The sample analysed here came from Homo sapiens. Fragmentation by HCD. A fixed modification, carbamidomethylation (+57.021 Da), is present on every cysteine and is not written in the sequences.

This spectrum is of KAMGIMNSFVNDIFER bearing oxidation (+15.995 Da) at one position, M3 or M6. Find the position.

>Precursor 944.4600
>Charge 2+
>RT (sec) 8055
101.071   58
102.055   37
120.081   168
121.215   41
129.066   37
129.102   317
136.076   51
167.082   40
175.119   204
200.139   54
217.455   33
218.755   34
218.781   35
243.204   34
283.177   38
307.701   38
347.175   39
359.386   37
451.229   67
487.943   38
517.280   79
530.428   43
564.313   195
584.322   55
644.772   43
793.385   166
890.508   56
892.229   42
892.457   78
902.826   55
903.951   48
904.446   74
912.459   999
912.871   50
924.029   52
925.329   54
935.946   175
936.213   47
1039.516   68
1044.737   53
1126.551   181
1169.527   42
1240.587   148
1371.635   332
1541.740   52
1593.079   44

The position is M3, as in KAM(+15.99)GIMNSFVNDIFER. There is a fit between b5 at 517.280, y11 at 1371.635 and y13 at 1541.740 and M3, and none between b5 at 517.280, y11 at 1371.635 and y13 at 1541.740 and M6.

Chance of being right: 0.99
Labelled peaks: {"prec-CH4SO 2+": 912.46, "y11": 1371.64, "y1": 175.12, "y4": 564.31, "y9": 1126.55, "prec-NH3 2+": 935.95, "imm(F)": 120.08, "y6": 793.39, "y10": 1240.59, "b5": 517.28, "y7": 892.46, "y8": 1039.52, "y3": 451.23, "b6-CH4SO": 584.32, "b2": 200.14, "y13": 1541.74, "b3": 347.18, "b3-CH4SO": 283.18, "imm(E)": 102.06}